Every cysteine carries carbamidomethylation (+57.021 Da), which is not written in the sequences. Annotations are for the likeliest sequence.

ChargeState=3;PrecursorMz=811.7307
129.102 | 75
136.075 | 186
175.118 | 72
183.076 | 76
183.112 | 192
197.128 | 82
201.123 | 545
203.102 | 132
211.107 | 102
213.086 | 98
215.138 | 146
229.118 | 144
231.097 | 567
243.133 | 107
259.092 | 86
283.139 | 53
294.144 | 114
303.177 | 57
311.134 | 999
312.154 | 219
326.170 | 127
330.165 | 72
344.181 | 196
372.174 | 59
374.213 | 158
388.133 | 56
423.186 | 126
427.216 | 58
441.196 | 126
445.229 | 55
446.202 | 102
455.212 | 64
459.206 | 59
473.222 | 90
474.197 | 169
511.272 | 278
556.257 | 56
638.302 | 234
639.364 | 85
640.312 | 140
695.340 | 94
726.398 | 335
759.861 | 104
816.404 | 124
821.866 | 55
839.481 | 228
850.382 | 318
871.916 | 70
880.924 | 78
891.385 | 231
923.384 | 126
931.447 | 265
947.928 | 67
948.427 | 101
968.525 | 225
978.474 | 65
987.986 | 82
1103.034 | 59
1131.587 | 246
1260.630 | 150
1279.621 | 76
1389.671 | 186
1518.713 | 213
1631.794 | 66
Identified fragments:
  175.118 y1
  303.177 y2
  374.213 y3
  511.272 y4
  639.364 y5
  726.398 y6
  839.481 y7
  968.525 y8
  1131.587 y9
  1260.630 y10
  1389.671 y11
  695.340 y11^2
  1518.713 y12
  759.861 y12^2
  1631.794 y13
  816.404 y13^2
  880.924 y14^2
  931.447 y15^2
  987.986 y16^2
  1103.034 y18^2
  229.118 b2
  330.165 b3
  459.206 b4
  871.916 y14-18^2
  211.107 b2-18
  312.154 b3-18
  441.196 b4-18
  201.123 a2
  197.128 IT-18 internal
  203.102 TE-28 internal
  213.086 TE-18 internal
  215.138 IT internal
  231.097 TE internal
  243.133 EI internal
  259.092 EE internal
  326.170 TEI-18 internal
  344.181 TEI internal
  372.174 EIE internal
  388.133 EEE internal
  445.229 TEIT internal
  473.222 EITE internal
  136.075 imm(Y)
Putative IDs:
* EVTEITEIEEEYEISKHAQR (0.99)
Mods: none
Calculated mass: 2432.1707 Da
Mass error: -0.2 ppm
Share of listed intensity explained: 65%
Cleavages seen: 18 of 19
From protein: Titin (TTN, Q8WZ42)
Taxon: Homo sapiens
Neutral mass: 2432.170 Da
Order not fixed by the main ion series: E1-V2

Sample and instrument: The biological material was derived from Homo sapiens. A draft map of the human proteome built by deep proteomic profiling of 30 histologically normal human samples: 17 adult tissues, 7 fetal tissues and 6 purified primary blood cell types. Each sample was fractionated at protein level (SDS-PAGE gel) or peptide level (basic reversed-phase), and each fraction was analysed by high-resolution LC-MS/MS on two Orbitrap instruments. The sample: clinical group: histologically normal; time: fetal; material: heart; extract: basic reversed-phase peptide fractionation; method: basic reversed-phase fractionation, LTQ Orbitrap Elite; fraction: 05. Digestion enzyme: trypsin. The technique used to fragment the peptides was HCD.